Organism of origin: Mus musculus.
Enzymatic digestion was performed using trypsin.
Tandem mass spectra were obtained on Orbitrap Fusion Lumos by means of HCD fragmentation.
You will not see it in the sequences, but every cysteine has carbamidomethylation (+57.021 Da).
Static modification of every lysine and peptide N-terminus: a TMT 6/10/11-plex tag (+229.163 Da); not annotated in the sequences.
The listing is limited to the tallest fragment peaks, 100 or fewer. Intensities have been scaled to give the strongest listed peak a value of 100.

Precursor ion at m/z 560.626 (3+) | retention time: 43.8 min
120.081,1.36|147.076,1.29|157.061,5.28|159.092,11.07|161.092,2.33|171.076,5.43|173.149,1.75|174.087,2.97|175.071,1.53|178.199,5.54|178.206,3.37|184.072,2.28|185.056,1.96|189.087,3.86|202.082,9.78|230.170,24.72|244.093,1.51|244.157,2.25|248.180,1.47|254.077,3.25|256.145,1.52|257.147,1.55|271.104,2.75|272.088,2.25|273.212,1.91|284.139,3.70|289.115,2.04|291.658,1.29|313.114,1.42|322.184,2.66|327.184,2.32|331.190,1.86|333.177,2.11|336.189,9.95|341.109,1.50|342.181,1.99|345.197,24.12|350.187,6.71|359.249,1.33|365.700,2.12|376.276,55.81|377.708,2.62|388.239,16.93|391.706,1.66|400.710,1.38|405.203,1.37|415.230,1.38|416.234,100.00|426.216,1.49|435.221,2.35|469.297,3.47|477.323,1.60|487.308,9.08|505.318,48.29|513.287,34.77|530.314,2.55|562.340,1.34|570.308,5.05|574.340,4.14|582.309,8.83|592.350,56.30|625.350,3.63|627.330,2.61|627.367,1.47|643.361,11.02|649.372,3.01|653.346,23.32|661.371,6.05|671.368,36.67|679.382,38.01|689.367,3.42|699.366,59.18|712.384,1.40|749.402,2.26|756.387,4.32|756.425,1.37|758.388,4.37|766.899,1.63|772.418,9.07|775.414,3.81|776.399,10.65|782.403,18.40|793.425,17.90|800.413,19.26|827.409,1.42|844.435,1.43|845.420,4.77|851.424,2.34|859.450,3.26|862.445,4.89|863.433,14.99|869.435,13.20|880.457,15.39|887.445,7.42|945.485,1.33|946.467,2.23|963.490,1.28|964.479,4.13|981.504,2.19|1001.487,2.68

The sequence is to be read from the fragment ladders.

A precursor at m/z 560.626 with charge 3+ means a neutral mass of 1678.856 Da.

Starting from water plus a proton (19.018), the y series reads from the C-terminus:
y1 376.276: +357.258 = K(+229.16)
y2 505.318: +129.042 = E
y3 592.350: +87.032 = S
y4 679.382: +87.032 = S
y5 793.425: +114.043 = N
y6 880.457: +87.032 = S
y7 981.504: +101.047 = T
The last y ion falls 698.36 short of MH+, which corresponds to residues left unassigned

b series read N-terminus first; origin at a proton (1.007):
b1 345.197: +344.190 = D with the terminal +229.16
b2 416.234: +71.037 = A
b3 513.287: +97.053 = P
b4 699.366: +186.079 = W
b5 800.413: +101.047 = T
b6 887.445: +87.032 = S
b7 1001.487: +114.042 = N

For the matched peptide, DAPWTSNSSEK, the calculated mass is 1678.857 Da.

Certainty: 0.99
Fragment annotation:
- 147.076: internal SS-CO
- 157.061: internal SS-H2O
- 159.092: imm. W
- 161.092: internal TS-CO
- 171.076: internal TS-H2O
- 174.087: internal SN-CO
- 175.071: internal SS
- 184.072: internal SN-H2O
- 189.087: internal TS
- 202.082: internal SN
- 230.170: cleaved tag
- 244.157: y2-H2O²⁺
- 256.145: internal PW-CO
- 271.104: internal SNS-H2O
- 284.139: internal PW
- 289.115: internal SNS
- 331.190: y4-H2O²⁺
- 345.197: b1
- 359.249: y1-NH3
- 376.276: y1
- 388.239: a2
- 416.234: b2
- 487.308: y2-H2O
- 505.318: y2
- 513.287: b3
- 574.340: y3-H2O
- 592.350: y3
- 661.371: y4-H2O
- 671.368: a4
- 679.382: y4
- 699.366: b4
- 772.418: a5
- 775.414: y5-H2O
- 776.399: y5-NH3
- 782.403: b5-H2O
- 793.425: y5
- 800.413: b5
- 859.450: a6
- 862.445: y6-H2O
- 863.433: y6-NH3
- 869.435: b6-H2O
- 880.457: y6
- 887.445: b6
- 963.490: y7-H2O
- 964.479: y7-NH3
- 981.504: y7
- 1001.487: b7